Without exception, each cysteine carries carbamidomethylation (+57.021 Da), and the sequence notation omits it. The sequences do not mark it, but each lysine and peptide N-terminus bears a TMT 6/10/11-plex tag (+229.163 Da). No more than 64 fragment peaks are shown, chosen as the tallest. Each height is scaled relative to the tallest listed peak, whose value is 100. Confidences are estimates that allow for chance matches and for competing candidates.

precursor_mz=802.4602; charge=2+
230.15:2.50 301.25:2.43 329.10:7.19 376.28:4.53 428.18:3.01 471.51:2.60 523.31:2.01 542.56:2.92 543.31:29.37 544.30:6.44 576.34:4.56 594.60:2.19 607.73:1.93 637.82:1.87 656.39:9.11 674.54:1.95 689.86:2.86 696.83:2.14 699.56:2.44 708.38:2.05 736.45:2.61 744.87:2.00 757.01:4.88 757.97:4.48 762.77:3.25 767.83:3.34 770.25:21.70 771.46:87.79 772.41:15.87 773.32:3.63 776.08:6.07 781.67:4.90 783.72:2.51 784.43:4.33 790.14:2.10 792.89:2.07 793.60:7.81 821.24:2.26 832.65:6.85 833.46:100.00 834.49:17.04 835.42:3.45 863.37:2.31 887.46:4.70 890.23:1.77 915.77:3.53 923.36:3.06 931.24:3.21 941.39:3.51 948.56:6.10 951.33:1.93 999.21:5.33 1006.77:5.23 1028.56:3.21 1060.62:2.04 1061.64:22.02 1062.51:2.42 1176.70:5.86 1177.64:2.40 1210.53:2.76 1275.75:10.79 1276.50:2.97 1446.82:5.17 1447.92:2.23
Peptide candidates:
#1 VVDLDPCLSK - 0.99
Mods: only the fixed ones; Calculated mass: 1602.9057 Da; Intensity explained: 69%; Cleavages seen: 8 of 9; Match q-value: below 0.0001; Species: Homo sapiens; Measured neutral mass: 1602.906 Da; Residues the ladder does not order: L8-S9
What each peak is: 301.25 -> a1 | 329.10 -> b1 | 376.28 -> y1 | 428.18 -> b2 | 543.31 -> b3 | 544.30 -> b3 iso1 | 576.34 -> y3 | 656.39 -> b4 | 736.45 -> y4 | 771.46 -> b5 | 772.41 -> b5 iso1 | 793.60 -> p-H2O++ | 833.46 -> y5 | 834.49 -> y5 iso1 | 948.56 -> y6 | 1028.56 -> b7 | 1061.64 -> y7 | 1062.51 -> y7 iso1 | 1176.70 -> y8 | 1177.64 -> y8 iso1 | 1275.75 -> y9

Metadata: The sample was prepared from Homo sapiens. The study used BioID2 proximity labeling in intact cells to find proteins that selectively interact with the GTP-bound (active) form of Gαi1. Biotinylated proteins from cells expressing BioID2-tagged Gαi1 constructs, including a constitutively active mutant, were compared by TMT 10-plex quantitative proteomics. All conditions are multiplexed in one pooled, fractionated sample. Proteins were subjected to digestion with trypsin. These are CID spectra acquired on Orbitrap Fusion. Fragment tolerance: 0.5 m/z.